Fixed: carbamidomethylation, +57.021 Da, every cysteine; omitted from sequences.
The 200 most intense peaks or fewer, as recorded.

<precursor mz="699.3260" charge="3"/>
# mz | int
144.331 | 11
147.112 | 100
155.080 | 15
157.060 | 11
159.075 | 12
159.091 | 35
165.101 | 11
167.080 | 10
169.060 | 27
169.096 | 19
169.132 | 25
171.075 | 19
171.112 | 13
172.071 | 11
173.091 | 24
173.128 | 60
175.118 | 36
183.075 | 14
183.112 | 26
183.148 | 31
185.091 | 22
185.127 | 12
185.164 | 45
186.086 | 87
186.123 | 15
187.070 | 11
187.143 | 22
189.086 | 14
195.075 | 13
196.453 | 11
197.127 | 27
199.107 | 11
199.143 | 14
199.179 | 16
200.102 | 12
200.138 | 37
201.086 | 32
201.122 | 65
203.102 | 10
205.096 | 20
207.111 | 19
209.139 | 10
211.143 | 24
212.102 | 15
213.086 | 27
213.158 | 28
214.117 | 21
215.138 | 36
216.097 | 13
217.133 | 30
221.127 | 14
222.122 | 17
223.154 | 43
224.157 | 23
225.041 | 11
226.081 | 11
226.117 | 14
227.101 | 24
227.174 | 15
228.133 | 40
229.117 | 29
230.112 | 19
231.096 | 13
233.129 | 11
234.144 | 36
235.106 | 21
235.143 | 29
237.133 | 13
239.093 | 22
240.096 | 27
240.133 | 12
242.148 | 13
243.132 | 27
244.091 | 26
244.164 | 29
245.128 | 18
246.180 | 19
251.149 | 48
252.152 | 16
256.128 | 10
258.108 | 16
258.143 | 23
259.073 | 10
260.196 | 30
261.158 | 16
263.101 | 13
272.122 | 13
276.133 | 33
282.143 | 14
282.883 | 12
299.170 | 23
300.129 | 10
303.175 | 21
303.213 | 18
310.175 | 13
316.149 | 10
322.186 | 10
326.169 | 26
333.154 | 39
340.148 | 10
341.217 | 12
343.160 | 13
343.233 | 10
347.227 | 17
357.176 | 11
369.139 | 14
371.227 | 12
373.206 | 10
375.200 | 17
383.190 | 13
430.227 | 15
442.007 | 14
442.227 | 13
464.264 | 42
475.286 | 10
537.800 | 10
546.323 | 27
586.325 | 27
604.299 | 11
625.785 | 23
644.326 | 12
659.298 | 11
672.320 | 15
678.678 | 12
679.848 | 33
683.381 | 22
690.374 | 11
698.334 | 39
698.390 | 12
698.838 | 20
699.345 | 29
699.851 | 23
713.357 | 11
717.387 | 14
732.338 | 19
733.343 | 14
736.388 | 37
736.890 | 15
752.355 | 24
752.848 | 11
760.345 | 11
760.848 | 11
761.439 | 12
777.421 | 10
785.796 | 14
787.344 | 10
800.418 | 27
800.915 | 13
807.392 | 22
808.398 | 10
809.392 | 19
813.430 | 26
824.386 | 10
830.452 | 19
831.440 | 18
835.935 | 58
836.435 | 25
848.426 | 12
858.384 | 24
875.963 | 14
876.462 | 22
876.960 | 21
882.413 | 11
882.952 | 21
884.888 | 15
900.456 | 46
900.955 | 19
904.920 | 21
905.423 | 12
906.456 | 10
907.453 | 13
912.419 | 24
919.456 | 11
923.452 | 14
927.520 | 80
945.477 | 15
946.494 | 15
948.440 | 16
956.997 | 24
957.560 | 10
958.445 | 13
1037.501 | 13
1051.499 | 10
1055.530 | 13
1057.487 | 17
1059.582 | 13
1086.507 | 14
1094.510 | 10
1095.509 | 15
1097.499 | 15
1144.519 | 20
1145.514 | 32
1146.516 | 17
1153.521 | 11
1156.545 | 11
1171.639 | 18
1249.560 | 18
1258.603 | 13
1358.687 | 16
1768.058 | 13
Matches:
1. FGQM[Oxidation]LGQNMQDFHAQISK, about even
2. FGQMLGQNM[Oxidation]QDFHAQISK, less likely
Too few site-determining ions to place the modification firmly.
From protein: Cytoplasmic dynein 1 heavy chain 1 (DYNC1H1, A0A671V6I0) | Protein positions: 1129-1146 | Organism: Sparus aurata
Fragment ions (first sequence): 147.112 -> y1, 333.154 -> b3, 234.144 -> y2, 546.323 -> y5, 813.430 -> y7-17, 752.355 -> y13^2, 683.381 -> y6, 205.096 -> b2, 830.452 -> y7, 347.227 -> y3, 945.477 -> y8, 1055.530 -> y9-18, 882.413 -> y15^2, 760.345 -> b7-18, 475.286 -> y4

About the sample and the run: The material is from Sparus aurata. Experimental condition: material: skin mucus; treatment: repeated net-handling. Enzyme used for proteolysis: trypsin. Acquisition was done on Q Exactive.